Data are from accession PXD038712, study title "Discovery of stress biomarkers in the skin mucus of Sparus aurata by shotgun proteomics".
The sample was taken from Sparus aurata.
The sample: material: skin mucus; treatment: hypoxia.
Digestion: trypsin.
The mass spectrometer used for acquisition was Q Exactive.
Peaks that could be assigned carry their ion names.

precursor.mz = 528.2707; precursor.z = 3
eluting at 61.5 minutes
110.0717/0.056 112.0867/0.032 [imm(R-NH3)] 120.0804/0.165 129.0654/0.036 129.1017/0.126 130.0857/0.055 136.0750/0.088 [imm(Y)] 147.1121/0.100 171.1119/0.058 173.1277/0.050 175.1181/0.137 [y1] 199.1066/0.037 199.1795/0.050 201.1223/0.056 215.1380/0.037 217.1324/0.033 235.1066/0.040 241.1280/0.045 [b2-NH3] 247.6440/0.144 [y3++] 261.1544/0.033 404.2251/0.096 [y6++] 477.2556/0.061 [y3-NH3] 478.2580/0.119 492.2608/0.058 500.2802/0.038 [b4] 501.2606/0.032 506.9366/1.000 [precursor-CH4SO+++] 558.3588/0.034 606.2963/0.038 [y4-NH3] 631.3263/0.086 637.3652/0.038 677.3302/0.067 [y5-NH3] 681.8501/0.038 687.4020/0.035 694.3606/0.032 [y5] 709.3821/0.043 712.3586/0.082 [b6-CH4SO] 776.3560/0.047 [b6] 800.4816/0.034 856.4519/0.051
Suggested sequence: TRLEM[+15.9949]EIAEYRR - 0.90
Modifications: oxidation on M5 | Molecular formula: C66H111N21O22S | Theoretical neutral mass: 1581.7933 Da | Precursor mass error: -1.9 ppm | Share of listed intensity explained: 56% | Precursor neutral mass: 1581.790 Da | Order taken from the database: T1-E4, M5-E6, A8-E9, Y10-R11